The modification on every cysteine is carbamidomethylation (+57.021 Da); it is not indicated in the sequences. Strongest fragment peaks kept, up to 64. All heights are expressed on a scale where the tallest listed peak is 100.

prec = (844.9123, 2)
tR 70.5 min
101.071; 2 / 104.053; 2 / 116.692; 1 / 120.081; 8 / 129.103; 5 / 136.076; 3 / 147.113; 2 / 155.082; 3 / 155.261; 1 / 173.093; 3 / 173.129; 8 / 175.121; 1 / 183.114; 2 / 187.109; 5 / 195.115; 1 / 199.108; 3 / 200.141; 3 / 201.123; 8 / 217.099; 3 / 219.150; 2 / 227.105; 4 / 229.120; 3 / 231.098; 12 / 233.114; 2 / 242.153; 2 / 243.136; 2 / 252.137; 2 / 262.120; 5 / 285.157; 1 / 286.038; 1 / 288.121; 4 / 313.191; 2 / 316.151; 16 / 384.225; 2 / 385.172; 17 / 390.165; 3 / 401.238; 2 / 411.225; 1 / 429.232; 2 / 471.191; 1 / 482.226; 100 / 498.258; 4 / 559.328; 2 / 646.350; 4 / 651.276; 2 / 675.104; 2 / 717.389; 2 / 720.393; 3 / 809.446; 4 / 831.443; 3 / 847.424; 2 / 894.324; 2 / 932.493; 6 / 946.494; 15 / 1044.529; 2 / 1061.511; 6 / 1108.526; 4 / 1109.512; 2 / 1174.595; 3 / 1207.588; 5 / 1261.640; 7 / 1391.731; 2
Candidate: FNPEYSKELVPPGPD [99%]
PTMs: none | Calculated mass: 1687.8094 Da | Error: +0.4 ppm | Matched intensity: 55% | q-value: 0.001 | Termini: one end was not made by the enzyme | Residues whose order the peaks leave open: F1-N2, P3-Y5, S6-L9, P14-D15
Matched peaks: 231.10 [y2], 288.12 [y3], 385.17 [y4], 482.23 [y5], 262.12 [b2], 651.28 [b5], 1108.53 [b9], 1207.59 [b10], 471.19 [b4-NH3], 155.08 [int PG], 195.12 [int PP], 199.11 [int PE-CO], 227.11 [int PE], 243.14 [int EL], 252.14 [int PPG], 390.17 [int PEY], 120.08 [immonium F], 136.08 [immonium Y]

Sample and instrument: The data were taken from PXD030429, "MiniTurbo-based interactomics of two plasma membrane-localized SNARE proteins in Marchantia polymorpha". Derived from Marchantia polymorpha. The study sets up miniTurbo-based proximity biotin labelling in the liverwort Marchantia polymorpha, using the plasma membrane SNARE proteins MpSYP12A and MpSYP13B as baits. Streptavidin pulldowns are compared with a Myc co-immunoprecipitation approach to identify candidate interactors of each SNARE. The digesting enzyme was trypsin. Instrument and fragmentation method: Q Exactive, HCD.